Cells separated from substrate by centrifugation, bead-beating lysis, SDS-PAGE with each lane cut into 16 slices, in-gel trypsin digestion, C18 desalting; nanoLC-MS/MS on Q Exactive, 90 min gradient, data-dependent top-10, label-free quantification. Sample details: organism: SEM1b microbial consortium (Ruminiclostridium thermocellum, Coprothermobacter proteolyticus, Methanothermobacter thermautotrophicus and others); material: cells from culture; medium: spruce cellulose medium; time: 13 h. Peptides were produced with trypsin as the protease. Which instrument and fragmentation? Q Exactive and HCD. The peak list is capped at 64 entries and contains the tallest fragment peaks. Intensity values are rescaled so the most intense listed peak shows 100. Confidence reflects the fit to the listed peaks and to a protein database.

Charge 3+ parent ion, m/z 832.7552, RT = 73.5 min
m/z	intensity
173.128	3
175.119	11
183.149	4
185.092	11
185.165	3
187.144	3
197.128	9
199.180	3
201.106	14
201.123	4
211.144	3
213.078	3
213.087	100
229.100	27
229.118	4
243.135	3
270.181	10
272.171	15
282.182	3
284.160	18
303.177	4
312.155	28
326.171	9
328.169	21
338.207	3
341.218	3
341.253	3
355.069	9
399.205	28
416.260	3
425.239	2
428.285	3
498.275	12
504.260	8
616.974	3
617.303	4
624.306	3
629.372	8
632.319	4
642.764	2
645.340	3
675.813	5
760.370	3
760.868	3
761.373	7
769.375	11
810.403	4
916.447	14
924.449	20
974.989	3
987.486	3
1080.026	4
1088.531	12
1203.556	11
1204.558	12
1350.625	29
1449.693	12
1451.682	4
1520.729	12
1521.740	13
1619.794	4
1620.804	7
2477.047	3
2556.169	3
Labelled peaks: {"175.119": "y1", "272.171": "y2", "504.260": "y4", "632.319": "y5", "769.375": "y6", "916.447": "y7", "987.486": "y8", "1088.531": "y9", "1203.556": "y10", "1350.625": "y11", "675.813": "y11^2", "1449.693": "y12", "1520.729": "y13", "760.868": "y13^2", "1619.794": "y14", "810.403": "y14^2", "924.449": "y16^2", "1080.026": "y19^2", "338.207": "b3", "197.128": "a2", "270.181": "VAV internal", "312.155": "PDV internal", "326.171": "LPD internal", "328.169": "VPM internal", "399.205": "PMVA internal", "425.239": "LPDV internal", "498.275": "PMVAV internal", "645.340": "PMVAVF internal", "1204.558": "y10 iso1", "1521.740": "y13 iso1", "1620.804": "y14 iso1"}
Sequence: (pyro)-QILPDVPMVAVFDTAFHQTMPR, probability 0.99
Error: +3.9 ppm | Protein: Acetate kinase (ackA, O52594) | Location: 136-157 | Neutral mass: 2495.244 Da